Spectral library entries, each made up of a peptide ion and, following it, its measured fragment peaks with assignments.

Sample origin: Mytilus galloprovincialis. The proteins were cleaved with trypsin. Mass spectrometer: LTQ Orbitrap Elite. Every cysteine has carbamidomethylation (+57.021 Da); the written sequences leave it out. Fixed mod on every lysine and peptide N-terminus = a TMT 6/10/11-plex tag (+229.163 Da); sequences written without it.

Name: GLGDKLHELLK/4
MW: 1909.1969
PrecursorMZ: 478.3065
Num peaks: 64
102.054 33 imm(E)
110.071 999 imm(H)
111.068 15
166.061 14
188.159 32
197.128 15
215.139 65 internal EL-CO
229.167 16
230.170 470 cleaved tag
239.114 44 internal HE-CO
243.133 16 internal EL
251.149 14 internal LH
251.248 317
255.261 315
259.274 432
267.109 56 internal HE
287.191 35 b1
313.243 21
330.270 83
349.304 14
362.183 24 internal LHE-H2O
372.280 15 a2
375.273 18
376.276 521 y1
380.192 15 internal LHE
400.276 39 b2
443.354 25
451.295 15
457.297 93 b3
464.794 18
471.349 28 y2-H2O
488.357 34
489.359 647 y2
500.341 16
572.324 396 b4
576.367 20
589.349 46
602.444 442 y3
700.421 19
713.474 70 y4-H2O
724.335 15
731.487 365 y4
745.459 14
771.455 14
772.454 43
774.463 18
815.514 15
856.541 15
857.546 105
859.542 24
868.548 76 y5
885.536 63
887.544 30
929.581 157 b5
993.604 14
1014.669 141 a6
1022.598 23
1042.664 313 b6
1087.799 18
1440.467 14
1506.526 14
1642.707 20
1814.840 16
1862.501 16
Reliability: confident, 99%

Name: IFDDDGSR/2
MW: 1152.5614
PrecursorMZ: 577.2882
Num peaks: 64
102.055 34
112.087 52 imm(R-NH3)
115.086 66
116.070 122
120.081 175 imm(F)
136.076 46
158.093 164 y1-NH3
175.119 317 y1
188.160 47
211.705 37
226.230 34
230.170 476 cleaved tag
245.125 96 y2-NH3
251.248 539
254.125 47
255.261 689
257.255 696
259.274 748
262.152 33 y2
284.012 33
284.135 53
301.163 86 y3-H2O
302.146 105 y3-NH3
315.260 138 a1
319.172 999 y3
343.254 146 b1
392.958 36
417.173 48 y4-NH3
428.819 34
434.199 349 y4
468.028 36
481.635 40
490.322 137 b2
549.226 275 y5
559.369 43
560.753 43
565.579 43
605.350 206 b3
615.896 39
629.215 49
647.154 48
648.389 47
664.254 64 y6
720.374 415 b4
763.422 47
811.323 353 y7
813.967 47
834.403 52
835.401 464 b5
836.595 84
876.941 75
892.420 79 b6
924.400 118
924.874 51
974.019 53
978.417 191
995.441 170
996.443 861
998.448 152
1048.822 65
1051.848 72
1090.545 56
1130.103 73
1155.043 62
Reliability: confident, 99%

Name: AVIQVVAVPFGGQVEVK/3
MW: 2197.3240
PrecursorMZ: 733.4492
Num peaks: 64
103.482 93
110.072 355
120.081 308 imm(F)
120.435 106
187.829 108
217.134 115
222.373 92
226.612 95
230.170 207 cleaved tag
247.505 96
253.242 640
257.255 529
260.404 90
261.269 760
263.140 92
269.808 92
291.593 91
347.842 115
371.101 103
376.276 334 y1
393.532 115
400.278 200 b2
417.724 127
419.587 136
432.729 98
513.361 322 b3
526.564 105
547.527 108
551.680 100
558.301 114
565.235 106
584.836 112
604.387 130 y3
614.984 109
638.916 108
641.417 633 b4
642.335 107
673.638 128
703.456 195 y4
713.715 123
740.487 999 b5
771.428 120
771.501 162
778.806 121
839.558 346 b6
888.032 124
891.006 142
903.472 124
905.645 127
910.587 374 b7
912.202 130
992.344 137
1015.629 147
1157.135 137
1189.677 429 y9
1197.914 165
1208.946 148
1284.391 145
1354.491 151
1367.732 159
1442.773 179
1606.730 162
1654.272 194
1680.489 188
Reliability: confident, 99%

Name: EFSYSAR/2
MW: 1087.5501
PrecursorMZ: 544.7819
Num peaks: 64
104.053 44
110.071 98
112.087 35 imm(R-NH3)
116.070 33
120.081 68 imm(F)
136.076 244 imm(Y)
158.092 124 y1-NH3
159.076 23
167.092 44
175.118 271 y1
188.159 45
203.121 22
223.108 28
227.124 25
229.129 56 y2-NH3
230.170 530 cleaved tag
235.107 31
246.155 39 y2
248.180 63
253.241 587
255.249 39
257.255 692
259.261 58
259.274 999
316.161 52 y3-NH3
317.202 22
331.217 59 a1
333.187 35 y3
351.311 31
359.212 99 b1
367.228 63
376.275 137
492.300 27
495.286 28
496.251 33 y4
506.279 92 b2
552.308 132
561.354 89
565.316 45 a3
575.306 43 b3-H2O
583.282 63 y5
593.312 322 b3
620.358 74
623.378 64
651.377 127
728.378 105 a4
730.351 177 y6
738.364 38 b4-H2O
749.413 48
756.374 145 b4
782.413 41
815.410 52 a5
825.398 58 b5-H2O
843.406 126 b5
859.394 77
913.410 78
916.416 26
917.408 23
930.431 161
931.428 623
932.570 32
933.438 52
934.437 182
1088.554 80 precursor
Reliability: confident, 99%